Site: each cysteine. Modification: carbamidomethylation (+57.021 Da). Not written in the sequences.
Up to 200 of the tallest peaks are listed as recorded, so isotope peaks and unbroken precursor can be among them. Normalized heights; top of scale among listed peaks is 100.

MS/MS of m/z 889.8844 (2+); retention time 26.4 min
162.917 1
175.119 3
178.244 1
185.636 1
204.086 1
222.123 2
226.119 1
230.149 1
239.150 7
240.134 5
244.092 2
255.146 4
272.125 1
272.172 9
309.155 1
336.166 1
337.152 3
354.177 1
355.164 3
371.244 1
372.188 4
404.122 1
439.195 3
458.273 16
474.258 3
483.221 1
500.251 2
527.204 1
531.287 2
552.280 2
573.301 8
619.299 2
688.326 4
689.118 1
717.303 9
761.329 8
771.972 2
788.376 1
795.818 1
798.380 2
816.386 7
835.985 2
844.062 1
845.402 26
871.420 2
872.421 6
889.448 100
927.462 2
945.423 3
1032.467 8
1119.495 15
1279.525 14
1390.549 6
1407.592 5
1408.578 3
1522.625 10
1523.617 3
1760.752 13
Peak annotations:
* 458.273 = y4
* 1119.495 = y10
* 1279.525 = y11
* 1522.625 = y13
* 272.172 = y2
* 573.301 = y5
* 1032.467 = y9
* 816.386 = y7
* 239.150 = b2-H2O
* 1390.549 = y12-NH3
* 240.134 = b2-NH3
* 1407.592 = y12
* 255.146 = y2-NH3
* 372.188 = b3
* 688.326 = y6
* 1523.617 = y13 13C
* 945.423 = y8
* 355.164 = b3-NH3
* 175.119 = y1
* 500.251 = b4
* 244.092 = int. DQ
* 798.380 = y7-H2O
* 483.221 = b4-NH3
* 354.177 = b3-H2O
* 371.244 = y3
* 404.122 = int. DQC
Best match: QKDQCSSEQDDSVPR (0.99)
Formula: C68H111N23O31S | Theoretical neutral mass: 1777.7537 Da | Mass error: +0.3 ppm | Cleavages seen: 13 of 14 | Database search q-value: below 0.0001 | Source protein: Glyceraldehyde 3-phosphate dehydrogenase NAD(P) binding domain-containing protein (g.25440, A0A1B6EKT3) | Measured neutral mass: 1777.754 Da

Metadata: Protease for the digest: trypsin. Measured on Orbitrap Fusion Lumos.